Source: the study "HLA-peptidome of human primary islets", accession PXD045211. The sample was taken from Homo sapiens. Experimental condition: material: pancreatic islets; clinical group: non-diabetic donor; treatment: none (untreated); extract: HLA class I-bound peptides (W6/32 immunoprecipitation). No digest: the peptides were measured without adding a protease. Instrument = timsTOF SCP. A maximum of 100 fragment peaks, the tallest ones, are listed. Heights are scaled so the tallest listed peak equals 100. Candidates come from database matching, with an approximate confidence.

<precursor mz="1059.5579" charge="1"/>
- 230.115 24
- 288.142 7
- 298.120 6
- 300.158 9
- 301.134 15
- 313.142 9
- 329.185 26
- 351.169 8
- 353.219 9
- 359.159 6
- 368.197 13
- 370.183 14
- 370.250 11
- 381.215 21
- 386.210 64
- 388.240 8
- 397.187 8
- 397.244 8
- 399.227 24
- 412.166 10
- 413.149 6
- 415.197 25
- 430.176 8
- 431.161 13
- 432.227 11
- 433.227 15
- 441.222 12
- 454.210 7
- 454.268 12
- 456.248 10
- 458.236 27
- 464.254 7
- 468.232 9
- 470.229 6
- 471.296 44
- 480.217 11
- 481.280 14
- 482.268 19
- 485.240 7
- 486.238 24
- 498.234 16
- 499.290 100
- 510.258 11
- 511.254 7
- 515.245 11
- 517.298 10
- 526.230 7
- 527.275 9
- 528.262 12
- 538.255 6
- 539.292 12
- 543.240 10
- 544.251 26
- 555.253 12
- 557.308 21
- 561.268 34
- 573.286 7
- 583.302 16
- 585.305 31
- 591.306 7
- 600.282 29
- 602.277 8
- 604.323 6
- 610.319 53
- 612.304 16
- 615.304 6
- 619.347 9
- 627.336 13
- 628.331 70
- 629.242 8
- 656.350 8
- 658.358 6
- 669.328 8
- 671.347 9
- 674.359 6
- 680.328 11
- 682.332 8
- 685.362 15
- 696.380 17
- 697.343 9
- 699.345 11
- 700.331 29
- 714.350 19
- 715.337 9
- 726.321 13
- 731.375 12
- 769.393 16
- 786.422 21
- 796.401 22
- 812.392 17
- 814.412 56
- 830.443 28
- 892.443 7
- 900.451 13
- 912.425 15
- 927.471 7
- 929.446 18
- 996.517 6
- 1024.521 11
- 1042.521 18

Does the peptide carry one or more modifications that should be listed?
The answer is no.

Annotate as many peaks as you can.
b2+	230.115
internal-GIE	300.158
b3+	329.185
b4-H2O+	368.197
b4+	386.210
internal-VGIE	399.227
internal-EWN-H2O	412.166
internal-EWN	430.176
y3+	432.227
a5+	471.296
b5-H2O+	481.280
b5-NH3+	482.268
internal-GIEW	486.238
b5+	499.290
y4-NH3+	544.251
y4+	561.268
b6-H2O+	610.319
b6+	628.331
y5-H2O+	656.350
y5+	674.359
y6-NH3+	714.350
y6+	731.375
a7+	786.422
b7-H2O+	796.401
b7+	814.412
y7+	830.443
p-NH3+	1042.521

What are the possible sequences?
TQVGIEWNL (99%)

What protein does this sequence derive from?
Cytochrome c oxidase subunit 7B, mitochondrial (COX7B, P24311), residues 58 to 66.

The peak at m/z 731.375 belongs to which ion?
The peak at m/z 731.375 belongs to y6+, i.e. the last 6 residues (GIEWNL), charge 1+.

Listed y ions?
y3, y4, y5, y6 and y7.

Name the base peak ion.
m/z 499.290 represents b5+, namely the first 5 residues (TQVGI), charge 1+.